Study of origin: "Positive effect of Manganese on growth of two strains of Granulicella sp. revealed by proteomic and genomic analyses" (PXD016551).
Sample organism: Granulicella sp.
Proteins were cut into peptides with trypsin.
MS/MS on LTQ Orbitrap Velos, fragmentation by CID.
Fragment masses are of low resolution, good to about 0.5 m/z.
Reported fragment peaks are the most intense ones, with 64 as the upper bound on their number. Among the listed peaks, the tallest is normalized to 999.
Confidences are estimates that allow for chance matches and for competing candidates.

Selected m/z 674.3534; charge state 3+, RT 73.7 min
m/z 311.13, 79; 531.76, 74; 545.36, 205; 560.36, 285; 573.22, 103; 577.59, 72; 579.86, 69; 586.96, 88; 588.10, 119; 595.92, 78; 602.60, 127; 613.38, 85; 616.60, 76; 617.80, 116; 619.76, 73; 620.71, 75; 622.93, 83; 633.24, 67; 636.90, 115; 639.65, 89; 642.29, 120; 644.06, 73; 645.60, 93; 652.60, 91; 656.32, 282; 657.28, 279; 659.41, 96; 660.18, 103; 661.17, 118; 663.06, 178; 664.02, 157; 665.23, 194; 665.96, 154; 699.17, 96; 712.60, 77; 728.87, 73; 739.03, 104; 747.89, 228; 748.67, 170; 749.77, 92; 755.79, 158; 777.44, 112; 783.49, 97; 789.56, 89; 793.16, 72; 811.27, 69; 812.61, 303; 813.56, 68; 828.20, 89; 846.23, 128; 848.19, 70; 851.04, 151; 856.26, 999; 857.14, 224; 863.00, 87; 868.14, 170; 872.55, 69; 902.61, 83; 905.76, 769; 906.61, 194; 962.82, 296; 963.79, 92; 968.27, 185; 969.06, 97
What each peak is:
  545.36 y5
  789.56 y7
  902.61 y8
  644.06 y11++
  747.89 y13++
  812.61 y14++
  856.26 y15++
  905.76 y16++
  962.82 y17++
  311.13 b3
  560.36 b10++
  656.32 y6-H2O
  739.03 b13++ or y13-H2O++
Best hit: PNVSEHALRDLDESGIIR, near certain, 99%
Mods: none
Elemental formula: C85H141N27O30
Calculated monoisotopic mass: 2020.0338 Da
Backbone bonds with an ion: 9 of 17
Neutral mass: 2020.038 Da
Peptide ends: one end was not made by the enzyme